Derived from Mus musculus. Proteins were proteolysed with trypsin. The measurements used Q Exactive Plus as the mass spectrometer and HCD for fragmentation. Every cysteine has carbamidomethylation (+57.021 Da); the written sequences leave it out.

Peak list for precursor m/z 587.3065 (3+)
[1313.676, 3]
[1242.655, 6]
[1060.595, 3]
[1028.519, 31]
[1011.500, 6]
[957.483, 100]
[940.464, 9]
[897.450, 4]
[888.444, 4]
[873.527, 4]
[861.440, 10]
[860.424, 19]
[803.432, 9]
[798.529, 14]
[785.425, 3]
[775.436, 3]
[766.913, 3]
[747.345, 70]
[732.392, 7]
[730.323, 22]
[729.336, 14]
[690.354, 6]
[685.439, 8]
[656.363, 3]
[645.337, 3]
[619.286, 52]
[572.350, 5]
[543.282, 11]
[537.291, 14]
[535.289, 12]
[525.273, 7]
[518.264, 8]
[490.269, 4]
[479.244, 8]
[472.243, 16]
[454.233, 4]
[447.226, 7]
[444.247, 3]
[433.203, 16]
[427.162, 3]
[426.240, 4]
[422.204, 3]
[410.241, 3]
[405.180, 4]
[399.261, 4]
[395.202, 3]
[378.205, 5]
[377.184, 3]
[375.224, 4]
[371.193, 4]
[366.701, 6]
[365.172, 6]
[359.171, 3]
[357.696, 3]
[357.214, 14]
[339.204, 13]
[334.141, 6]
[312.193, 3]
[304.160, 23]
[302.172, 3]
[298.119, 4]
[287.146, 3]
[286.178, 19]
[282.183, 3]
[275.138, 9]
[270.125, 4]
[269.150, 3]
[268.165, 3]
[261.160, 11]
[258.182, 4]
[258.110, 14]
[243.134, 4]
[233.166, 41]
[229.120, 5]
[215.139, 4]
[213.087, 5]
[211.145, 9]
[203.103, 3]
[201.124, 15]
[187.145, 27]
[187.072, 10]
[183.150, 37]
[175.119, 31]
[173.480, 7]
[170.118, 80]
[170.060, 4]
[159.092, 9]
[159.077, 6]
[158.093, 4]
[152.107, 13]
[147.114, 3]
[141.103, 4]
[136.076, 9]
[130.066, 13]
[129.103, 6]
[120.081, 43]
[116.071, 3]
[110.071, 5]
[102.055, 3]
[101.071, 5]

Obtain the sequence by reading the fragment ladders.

The precursor ion at m/z 587.3065 carries charge 3+, so its neutral mass is 1758.898 Da.

y ions read from the C-terminal end; the starting point is water plus a proton (19.018):
y1 175.119: +156.101 = R
y2 304.160: +129.041 = E
y3 433.203: +129.043 = E
y4 619.286: +186.083 = W
y5 747.345: +128.059 = Q
y6 860.424: +113.079 = L/I
y7 957.483: +97.059 = P
y8 1028.519: +71.036 = A
y(n) 1242.655: +214.136 = a gap consistent with L/I + T
y(n) 1313.676: +71.021 = A
MH+ exceeds the last y ion by 446.23, corresponding to a gap (residues unknown)

b series read N-terminus first; origin at a proton (1.007):
b2 261.160: +260.153 = a gap consistent with F + L/I
b(n) 447.226: +186.066 = a gap consistent with W, or A + D, or E + G
b(n) 518.264: +71.038 = A
b(n) 732.392: +214.128 = a gap consistent with L/I + T
b(n) 803.432: +71.040 = A

Reading, N- to C-terminus: [260.153][186.066]A[214.128]APLQWEER (unresolved stretches are given as masses). Read L as L or I.

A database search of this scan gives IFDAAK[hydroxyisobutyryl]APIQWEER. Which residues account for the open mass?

IF weighs 260.152, for the gap of 260.153.
DA weighs 186.064, for the gap of 186.066.
K[hydroxyisobutyryl] weighs 214.132, for the gap of 214.128.
Total: 1758.894 Da calculated, 1758.898 Da from the precursor.

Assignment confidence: highly likely
Fragment annotation: 175.12 y1, 304.16 y2, 433.20 y3, 619.29 y4, 747.35 y5, 860.42 y6, 957.48 y7, 479.24 y7^2, 1028.52 y8, 1242.66 y9, 1313.68 y10, 261.16 b2, 447.23 b4, 518.26 b5, 732.39 b6, 366.70 b6^2, 803.43 b7, 158.09 y1-17, 729.34 y5-18, 730.32 y5-17, 365.17 y5-18^2, 422.20 y6-17^2, 940.46 y7-17, 1011.50 y8-17, 357.70 b6-18^2, 785.43 b7-18, 233.17 a2, 490.27 a5, 775.44 a7, 159.08 internal-DA-28, 183.15 internal-PI-28, 187.07 internal-DA, 211.15 internal-PI, 258.11 internal-DAA, 258.18 internal-AK[hydroxyisobutyryl]-28, 282.18 internal-API, 286.18 internal-AK[hydroxyisobutyryl], 334.14 internal-FDA, 339.20 internal-PIQ, 357.21 internal-AAK[hydroxyisobutyryl], 405.18 internal-FDAA, 410.24 internal-APIQ, 472.24 internal-DAAK[hydroxyisobutyryl], 101.07 immonium Q, 102.06 immonium E, 120.08 immonium F, 159.09 immonium W